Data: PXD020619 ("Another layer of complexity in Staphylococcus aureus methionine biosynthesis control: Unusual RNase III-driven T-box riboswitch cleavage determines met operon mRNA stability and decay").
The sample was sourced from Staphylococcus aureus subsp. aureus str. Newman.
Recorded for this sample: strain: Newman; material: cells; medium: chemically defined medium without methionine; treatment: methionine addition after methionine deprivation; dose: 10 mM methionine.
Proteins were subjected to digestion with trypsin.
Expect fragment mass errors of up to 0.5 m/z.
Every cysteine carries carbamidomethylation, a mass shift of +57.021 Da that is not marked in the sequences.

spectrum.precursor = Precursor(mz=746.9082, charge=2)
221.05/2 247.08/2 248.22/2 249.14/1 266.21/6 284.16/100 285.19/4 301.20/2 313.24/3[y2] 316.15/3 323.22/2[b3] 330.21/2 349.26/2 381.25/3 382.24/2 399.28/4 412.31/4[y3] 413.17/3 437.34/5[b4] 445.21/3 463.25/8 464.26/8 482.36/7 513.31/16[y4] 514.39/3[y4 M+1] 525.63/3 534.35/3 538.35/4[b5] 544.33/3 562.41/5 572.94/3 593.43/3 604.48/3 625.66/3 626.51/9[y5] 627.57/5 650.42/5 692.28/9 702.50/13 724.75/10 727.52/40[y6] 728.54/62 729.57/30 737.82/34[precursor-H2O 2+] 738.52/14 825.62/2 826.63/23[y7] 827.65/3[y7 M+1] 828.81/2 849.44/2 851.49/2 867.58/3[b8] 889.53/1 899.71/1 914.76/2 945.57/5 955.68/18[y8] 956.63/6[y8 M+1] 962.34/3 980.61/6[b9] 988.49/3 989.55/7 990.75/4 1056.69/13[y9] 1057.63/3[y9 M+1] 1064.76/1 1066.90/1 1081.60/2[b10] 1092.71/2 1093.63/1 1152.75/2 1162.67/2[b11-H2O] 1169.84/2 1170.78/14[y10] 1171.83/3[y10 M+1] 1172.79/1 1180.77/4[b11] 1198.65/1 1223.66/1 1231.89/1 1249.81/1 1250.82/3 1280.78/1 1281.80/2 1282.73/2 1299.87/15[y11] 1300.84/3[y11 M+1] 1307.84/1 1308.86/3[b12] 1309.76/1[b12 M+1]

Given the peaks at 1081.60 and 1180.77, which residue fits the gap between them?
The step is 99.17; valine (V) has residue mass 99.07 and matches it.

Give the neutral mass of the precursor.
The neutral mass is 1491.802 Da, from (m/z − 1.00728) × 2.

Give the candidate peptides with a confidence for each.
GK[Label:13C(6)15N(2)]ENTEVTLTVQR[Label:13C(6)15N(4)], almost certain

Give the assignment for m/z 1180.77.
m/z: 1180.77 | Ion: b11 | Description: the first 11 residues (GKENTEVTLTV), charge 1+